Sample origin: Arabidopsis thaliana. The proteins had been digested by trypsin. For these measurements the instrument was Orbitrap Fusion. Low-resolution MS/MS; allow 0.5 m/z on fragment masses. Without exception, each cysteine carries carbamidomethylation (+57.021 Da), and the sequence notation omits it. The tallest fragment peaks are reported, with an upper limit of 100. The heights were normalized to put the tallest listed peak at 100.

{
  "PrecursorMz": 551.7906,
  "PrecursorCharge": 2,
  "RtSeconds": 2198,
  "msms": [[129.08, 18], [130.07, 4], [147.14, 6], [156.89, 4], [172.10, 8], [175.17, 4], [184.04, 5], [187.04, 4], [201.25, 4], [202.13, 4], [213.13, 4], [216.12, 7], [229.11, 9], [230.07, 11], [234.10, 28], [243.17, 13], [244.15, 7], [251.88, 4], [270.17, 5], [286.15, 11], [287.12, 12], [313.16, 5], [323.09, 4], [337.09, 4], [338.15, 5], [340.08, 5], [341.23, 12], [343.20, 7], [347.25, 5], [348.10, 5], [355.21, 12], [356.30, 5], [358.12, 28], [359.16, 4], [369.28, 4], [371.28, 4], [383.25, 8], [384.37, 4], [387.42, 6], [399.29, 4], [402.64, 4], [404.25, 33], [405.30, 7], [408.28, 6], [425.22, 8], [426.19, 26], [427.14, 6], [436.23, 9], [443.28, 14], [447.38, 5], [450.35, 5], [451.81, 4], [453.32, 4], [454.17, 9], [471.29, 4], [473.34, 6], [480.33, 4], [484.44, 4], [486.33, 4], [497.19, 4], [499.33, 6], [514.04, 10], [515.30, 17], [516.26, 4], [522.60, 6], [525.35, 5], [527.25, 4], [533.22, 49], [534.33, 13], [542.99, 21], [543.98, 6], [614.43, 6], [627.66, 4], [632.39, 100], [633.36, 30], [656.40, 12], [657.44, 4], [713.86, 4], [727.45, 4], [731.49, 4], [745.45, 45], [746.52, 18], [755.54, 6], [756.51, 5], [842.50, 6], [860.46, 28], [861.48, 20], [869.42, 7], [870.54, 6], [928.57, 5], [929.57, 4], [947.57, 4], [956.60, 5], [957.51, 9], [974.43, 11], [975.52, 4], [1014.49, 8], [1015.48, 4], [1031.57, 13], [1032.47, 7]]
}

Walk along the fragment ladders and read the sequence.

The precursor ion at m/z 551.7906 carries charge 2+, so its neutral mass is 1101.567 Da.

With water plus a proton (19.018) as the starting point, the y ladder from the C-terminus reads:
y1 147.14: +128.12 = K/Q
y2 234.10: +86.96 = S
y3 347.25: +113.15 = L/I
y4 404.25: +57.00 = G
y5 533.22: +128.97 = E
y6 632.39: +99.17 = V
y7 745.45: +113.06 = L/I
y8 860.46: +115.01 = D
y9 974.43: +113.97 = N
y10 1031.57: +57.14 = G
Difference between MH+ and the last y ion: 71.00 = A

b series, read from the N-terminus, starting from a proton (1.007):
b? 129.08: +128.07 = a gap consistent with K/Q, or A + G
b? 243.17: +114.09 = N
b? 358.12: +114.95 = D
b? 471.29: +113.17 = L/I
b? 869.42: +398.13 = residues left unassigned
Last b -> MH+ - H2O (whole peptide): 215.14 = a gap consistent with K/Q + S, or N + T

With a calculated mass of 1101.567 Da, AGNDIVEGLSK is the matched peptide. These steps cannot tell L from I or K from Q.

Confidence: 0.99
Annotated peaks: 147.14 -> y1 +K | 234.10 -> y2 +S | 347.25 -> y3 +L | 404.25 -> y4 +G | 533.22 -> y5 +E | 632.39 -> y6 +V | 745.45 -> y7 +I | 860.46 -> y8 +D | 974.43 -> y9 +N | 1031.57 -> y10 +G | 129.08 -> b2 +AG | 243.17 -> b3 +N | 358.12 -> b4 +D | 471.29 -> b5 +I | 869.42 -> b9 | 216.12 -> y2-H2O | 515.30 -> y5-H2O | 614.43 -> y6-H2O | 727.45 -> y7-H2O | 842.50 -> y8-H2O | 957.51 -> y9-NH3 | 1014.49 -> y10-NH3 | 340.08 -> b4-H2O | 341.23 -> b4-NH3 | 454.17 -> b5-NH3 | 542.99 -> prec-H2O^2 | 359.16 -> b4+i | 405.30 -> y4+i | 534.33 -> y5+i | 633.36 -> y6+i | 746.52 -> y7+i | 861.48 -> y8+i | 975.52 -> y9+i | 1015.48 -> y10-NH3+i | 1032.47 -> y10+i